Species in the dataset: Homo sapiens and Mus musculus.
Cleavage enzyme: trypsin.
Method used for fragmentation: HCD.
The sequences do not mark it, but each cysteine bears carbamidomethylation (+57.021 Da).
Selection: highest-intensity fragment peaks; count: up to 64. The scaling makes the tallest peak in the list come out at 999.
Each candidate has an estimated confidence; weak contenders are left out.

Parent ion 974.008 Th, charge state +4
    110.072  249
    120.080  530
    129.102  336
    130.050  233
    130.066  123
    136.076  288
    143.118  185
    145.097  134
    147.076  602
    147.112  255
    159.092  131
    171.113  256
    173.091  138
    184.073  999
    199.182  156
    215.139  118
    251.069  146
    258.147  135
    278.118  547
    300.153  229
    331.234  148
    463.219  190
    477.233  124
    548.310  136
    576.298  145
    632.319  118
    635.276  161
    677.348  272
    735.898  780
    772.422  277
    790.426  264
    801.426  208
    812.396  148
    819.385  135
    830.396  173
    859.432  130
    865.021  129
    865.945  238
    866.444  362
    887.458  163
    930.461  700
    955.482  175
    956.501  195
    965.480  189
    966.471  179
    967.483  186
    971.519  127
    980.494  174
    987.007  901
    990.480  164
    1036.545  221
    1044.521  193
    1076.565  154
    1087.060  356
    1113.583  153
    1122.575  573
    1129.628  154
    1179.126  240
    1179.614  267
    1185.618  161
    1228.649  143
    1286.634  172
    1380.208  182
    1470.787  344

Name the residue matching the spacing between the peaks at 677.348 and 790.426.
The gap comes to 113.078. The residue that fits is leucine or isoleucine (L/I), residue mass 113.084.

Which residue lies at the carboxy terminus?
Lysine [K].

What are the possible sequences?
AVEYLTLSSVASTDVLATVLEEMPPFPERESSILAK
Estimated probability: 0.99

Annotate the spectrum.
120.08 = immonium F, 129.10 = y1-18, 136.08 = immonium Y, 143.12 = a2, 145.10 = internal AT-28, 147.11 = y1, 171.11 = b2, 173.09 = internal AT, 215.14 = internal LT, 300.15 = b3, 331.23 = y3, 463.22 = b4, 576.30 = b5, 677.35 = b6, 735.90 = y13(2+), 772.42 = b7-18, 790.43 = b7, 801.43 = y14(2+), 865.95 = y15(2+), 866.44 = y15(2+) 13C, 930.46 = y16(2+), 987.01 = y17(2+), 1036.55 = y18(2+), 1087.06 = y19(2+), 1113.58 = y20-18(2+), 1122.58 = y20(2+), 1129.63 = y10, 1179.13 = y21(2+), 1228.65 = y22(2+), 1380.21 = y25(2+), 1470.79 = y13